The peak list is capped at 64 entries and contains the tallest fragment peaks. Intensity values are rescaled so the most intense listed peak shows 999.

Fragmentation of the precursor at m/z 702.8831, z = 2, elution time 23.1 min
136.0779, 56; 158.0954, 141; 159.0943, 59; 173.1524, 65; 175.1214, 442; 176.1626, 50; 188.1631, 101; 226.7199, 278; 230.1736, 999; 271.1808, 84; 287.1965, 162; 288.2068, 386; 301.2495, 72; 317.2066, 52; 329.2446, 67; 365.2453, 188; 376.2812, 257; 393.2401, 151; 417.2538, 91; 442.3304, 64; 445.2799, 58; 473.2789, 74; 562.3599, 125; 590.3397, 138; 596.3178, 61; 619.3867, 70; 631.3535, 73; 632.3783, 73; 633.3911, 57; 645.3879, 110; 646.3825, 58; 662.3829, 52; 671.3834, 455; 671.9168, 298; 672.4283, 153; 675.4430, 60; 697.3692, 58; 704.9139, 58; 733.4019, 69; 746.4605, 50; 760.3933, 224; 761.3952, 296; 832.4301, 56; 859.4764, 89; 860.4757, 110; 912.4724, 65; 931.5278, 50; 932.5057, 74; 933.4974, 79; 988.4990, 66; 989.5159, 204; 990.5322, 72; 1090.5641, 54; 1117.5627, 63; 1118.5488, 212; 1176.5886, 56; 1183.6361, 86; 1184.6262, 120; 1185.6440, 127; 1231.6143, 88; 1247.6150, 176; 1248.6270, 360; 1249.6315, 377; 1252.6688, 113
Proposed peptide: (+229.16)-GWTGEVEELR
Conf.: 99%
Mods: a TMT 6/10/11-plex tag on the N-terminus
Molecular formula: C59[13C]4H98N15[15N]O20
Matched intensity: 35%
Cleavages seen: 8 of 9
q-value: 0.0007
Residues whose order the peaks leave open: T3-G4
Peak labels: cleaved tag = 230.1736 | y1 = 175.1214 | y2 = 288.2068 | b5 = 760.3933 | y9 = 1118.5488 | b1 = 287.1965 | y1-NH3 = 158.0954 | y3 = 417.2538 | b6 = 859.4764 | y2-NH3 = 271.1808 | b2 = 473.2789 | b4 = 631.3535 | b7 = 988.4990 | b8 = 1117.5627 | immonium W = 159.0943 | a2 = 445.2799

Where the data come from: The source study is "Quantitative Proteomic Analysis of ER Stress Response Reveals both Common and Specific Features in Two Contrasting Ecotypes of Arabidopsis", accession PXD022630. The specimen is from Arabidopsis thaliana. Enzyme: trypsin. Acquired on Q Exactive with HCD.